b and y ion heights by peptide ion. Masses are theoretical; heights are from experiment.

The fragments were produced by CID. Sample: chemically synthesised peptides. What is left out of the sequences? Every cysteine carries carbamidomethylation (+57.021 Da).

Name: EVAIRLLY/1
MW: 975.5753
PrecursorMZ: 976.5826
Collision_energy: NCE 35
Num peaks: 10
295.165 2 y(2)
300.155 3 b(3)
413.239 4 b(4)
564.350 11 y(4)
569.341 53 b(5)
677.434 6 y(5)
682.425 32 b(6)
748.472 9 y(6)
795.509 88 b(7)
847.540 100 y(7)

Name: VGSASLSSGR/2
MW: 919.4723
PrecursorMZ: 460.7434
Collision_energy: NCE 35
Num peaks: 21
157.097 8 b(2)
175.119 2 y(1)
232.140 7 y(2)
244.129 11 b(3)
303.664 2 y(6)²⁺
315.166 16 b(4)
319.172 29 y(3)
339.182 3 y(7)²⁺
382.698 18 y(8)²⁺
402.198 16 b(5)
406.204 98 y(4)
411.209 7 y(9)²⁺
515.282 23 b(6)
519.289 50 y(5)
602.314 6 b(7)
606.321 100 y(6)
677.358 20 y(7)
689.346 2 b(8)
746.368 3 b(9)
764.390 30 y(8)
821.411 21 y(9)

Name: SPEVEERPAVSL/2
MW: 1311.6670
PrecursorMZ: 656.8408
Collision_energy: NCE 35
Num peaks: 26
219.134 14 y(2)
314.135 14 b(3)
318.202 2 y(3)
386.222 2 y(7)²⁺
413.203 13 b(4)
414.198 3 b(7)²⁺
462.725 1 b(8)²⁺
486.292 29 y(5)
498.243 10 b(9)²⁺
500.277 2 y(9)²⁺
542.246 22 b(5)
547.777 62 b(10)²⁺
564.798 4 y(10)²⁺
591.293 100 b(11)²⁺
613.325 14 y(11)²⁺
642.393 15 y(6)
671.288 6 b(6)
771.436 28 y(7)
827.389 46 b(7)
900.479 51 y(8)
924.442 1 b(8)
995.479 13 b(9)
999.547 18 y(9)
1094.548 57 b(10)
1128.589 7 y(10)
1181.580 1 b(11)

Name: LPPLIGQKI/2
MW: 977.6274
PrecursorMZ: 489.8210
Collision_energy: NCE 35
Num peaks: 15
211.144 21 b(2)
260.197 2 y(2)
308.197 2 b(3)
384.753 21 y(7)²⁺
421.281 6 b(4)
424.274 4 b(8)²⁺
433.279 100 y(8)²⁺
445.277 13 y(4)
534.365 13 b(5)
558.361 7 y(5)
671.445 2 y(6)
719.445 6 b(7)
768.498 89 y(7)
847.540 4 b(8)
865.551 3 y(8)

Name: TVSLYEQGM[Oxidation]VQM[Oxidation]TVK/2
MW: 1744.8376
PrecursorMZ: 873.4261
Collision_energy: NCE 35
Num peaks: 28
288.155 2 b(3)
347.229 11 y(3)
401.239 3 b(4)
494.264 29 y(4)
527.257 3 y(9)²⁺
564.303 10 b(5)
591.778 8 y(10)²⁺
622.323 51 y(5)
673.310 50 y(11)²⁺
693.345 10 b(6)
721.391 35 y(6)
729.852 28 y(12)²⁺
773.368 100 y(13)²⁺
821.404 18 b(7)
822.902 3 y(14)²⁺
878.425 1 b(8)
925.448 100 y(8)
1025.461 15 b(9)
1053.507 60 y(9)
1124.529 26 b(10)
1182.549 79 y(10)
1252.588 19 b(11)
1345.613 29 y(11)
1399.623 16 b(12)
1458.697 2 y(12)
1500.671 3 b(13)
1545.729 3 y(13)
1599.739 17 b(14)

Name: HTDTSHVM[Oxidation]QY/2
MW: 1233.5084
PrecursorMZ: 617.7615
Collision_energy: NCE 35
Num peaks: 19
239.114 9 b(2)
310.140 15 y(2)
340.143 1 b(6)²⁺
354.141 5 b(3)
389.678 3 b(7)²⁺
455.188 3 b(4)
457.175 35 y(3)
463.195 20 b(8)²⁺
527.225 100 b(9)²⁺
542.221 4 b(5)
556.244 10 y(4)
679.279 14 b(6)
693.302 7 y(5)
778.348 38 b(7)
780.334 4 y(6)
881.382 9 y(7)
925.383 31 b(8)
996.409 17 y(8)
1097.457 12 y(9)

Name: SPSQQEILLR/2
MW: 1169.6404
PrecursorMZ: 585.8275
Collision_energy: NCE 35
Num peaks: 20
175.119 7 y(1)
185.092 8 b(2)
272.124 4 b(3)
288.203 23 y(2)
386.240 2 y(6)²⁺
400.183 12 b(4)
401.287 54 y(3)
450.269 5 y(7)²⁺
493.785 32 y(8)²⁺
514.371 37 y(4)
528.241 12 b(5)
542.311 70 y(9)²⁺
643.414 62 y(5)
657.284 10 b(6)
770.368 14 b(7)
771.472 100 y(6)
883.452 13 b(8)
899.531 27 y(7)
986.563 46 y(8)
996.536 14 b(9)

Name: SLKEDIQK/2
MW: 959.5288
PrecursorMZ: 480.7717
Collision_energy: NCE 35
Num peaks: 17
147.113 5 y(1)
201.123 12 b(2)
275.171 4 y(2)
287.148 1 b(5)²⁺
329.218 4 b(3)
343.690 3 b(6)²⁺
380.714 100 y(6)²⁺
388.255 36 y(3)
407.719 2 b(7)²⁺
437.256 21 y(7)²⁺
458.261 28 b(4)
503.282 11 y(4)
573.288 33 b(5)
632.325 51 y(5)
686.372 13 b(6)
760.420 55 y(6)
814.430 14 b(7)